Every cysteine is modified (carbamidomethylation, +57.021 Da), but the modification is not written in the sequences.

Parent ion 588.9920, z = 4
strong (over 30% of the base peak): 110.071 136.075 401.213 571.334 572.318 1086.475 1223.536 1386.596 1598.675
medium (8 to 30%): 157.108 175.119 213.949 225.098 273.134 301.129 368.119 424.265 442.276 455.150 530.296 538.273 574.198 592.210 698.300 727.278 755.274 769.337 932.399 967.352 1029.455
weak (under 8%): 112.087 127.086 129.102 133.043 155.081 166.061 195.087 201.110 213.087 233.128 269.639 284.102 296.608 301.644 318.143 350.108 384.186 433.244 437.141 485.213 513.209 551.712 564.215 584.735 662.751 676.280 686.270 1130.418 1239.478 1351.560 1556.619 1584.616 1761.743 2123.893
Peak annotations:
m/z 110.071: imm. H
m/z 1086.475: y9
m/z 401.213: y3
m/z 1223.536: y10
m/z 1386.596: y11
m/z 1598.675: y13
m/z 136.075: imm. Y
m/z 1029.455: y8
m/z 967.352: b8
m/z 698.300: y5
m/z 157.108: y1-H2O
m/z 175.119: y1
m/z 592.210: b5
m/z 755.274: b6
m/z 538.273: y4
m/z 769.337: y6
m/z 301.129: internal HY
m/z 225.098: internal HS
m/z 574.198: b5-H2O
m/z 455.150: b4
m/z 932.399: y7
m/z 368.119: b3
m/z 727.278: a6
m/z 273.134: internal HY-CO
m/z 1130.418: b9
m/z 155.081: internal GP
m/z 269.639: y4++
m/z 133.043: imm. C(cam)
m/z 1556.619: a13
m/z 201.110: y3++
m/z 350.108: b3-H2O
m/z 112.087: imm. R-NH3
m/z 195.087: internal HG
m/z 213.087: internal PD
m/z 584.735: precursor-NH3++++
m/z 318.143: internal GPY
m/z 564.215: a5
m/z 513.209: internal HYPD
m/z 1584.616: b13
m/z 127.086: internal GP-CO
m/z 1761.743: y14
m/z 662.751: b11++
m/z 296.608: b5++
m/z 384.186: y3-NH3
m/z 437.141: b4-H2O
m/z 485.213: internal SHYP
Candidate: DDHSHYPDYHGPYACHPER
Confidence: almost certain, 99%
Lower-ranked matches: none in contention
Modifications: only the fixed ones
Calculated monoisotopic mass: 2351.9403 Da
Precursor error: -0.6 ppm
Intensity explained: 77%
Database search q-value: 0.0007

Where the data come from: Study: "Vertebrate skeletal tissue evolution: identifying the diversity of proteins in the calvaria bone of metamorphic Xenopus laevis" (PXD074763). The sample was sourced from Xenopus laevis. Sample details: material: calvaria bone (frontoparietal); time: stage NF60 (metamorphic tadpole). Digestion: trypsin. The instrument was Q Exactive HF-X. The peak lists were processed by MaxQuant, which moves fragments of known charge to their 1+ m/z.